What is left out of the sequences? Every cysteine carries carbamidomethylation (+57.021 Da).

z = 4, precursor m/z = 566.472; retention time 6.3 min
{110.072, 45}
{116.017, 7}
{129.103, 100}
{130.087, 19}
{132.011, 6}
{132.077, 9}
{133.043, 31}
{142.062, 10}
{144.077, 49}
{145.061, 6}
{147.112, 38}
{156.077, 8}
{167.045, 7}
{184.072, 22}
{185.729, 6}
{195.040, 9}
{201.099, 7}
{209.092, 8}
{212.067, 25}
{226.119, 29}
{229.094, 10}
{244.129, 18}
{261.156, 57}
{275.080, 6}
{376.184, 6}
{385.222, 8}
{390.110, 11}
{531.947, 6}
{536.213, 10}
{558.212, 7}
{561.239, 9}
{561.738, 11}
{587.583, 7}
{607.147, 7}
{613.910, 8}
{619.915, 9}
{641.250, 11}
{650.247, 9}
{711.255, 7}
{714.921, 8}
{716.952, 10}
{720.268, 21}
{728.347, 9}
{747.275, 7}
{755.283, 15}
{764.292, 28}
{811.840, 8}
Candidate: NNCDHINNCNDKNNCDNK (firm, 99%)
Elemental formula: C83H131N33O36S3
Calculated monoisotopic mass: 2261.8597 Da
Explained intensity: 64%
Bond coverage: 12 of 17
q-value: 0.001
Source protein: Protein phosphatase PPM11, putative (PF3D7_1208900, Q8I5V9)
Protein's organism: Plasmodium falciparum
Peak assignments: 147.112: y1 +K, 261.156: y2 +N, 376.184: y3 +D, 536.213: y4 +C, 650.247: y5 +N, 764.292: y6 +N, 561.239: y9(2+) +NDK, 641.250: y10(2+) +C, 755.283: y12(2+) +NN, 811.840: y13(2+) +I, 716.952: y17(3+), 229.094: b2 +NN, 129.103: y1-H2O, 130.087: y1-NH3, 244.129: y2-NH3, 747.275: y6-NH3, 212.067: b2-NH3, 201.099: a2, 275.080: int(NC), 390.110: int(NCD), 110.072: imm H, 133.043: imm C(cam), 561.738: y9(2+)+i

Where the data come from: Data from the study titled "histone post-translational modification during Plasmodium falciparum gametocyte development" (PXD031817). Taxon: Plasmodium falciparum 3D7. Recorded for this sample: strain: 3D7; material: gametocytes; extract: acid-extracted histones, in-gel digest. Cleaved with trypsin. The experiment used Q Exactive Plus as its mass spectrometer.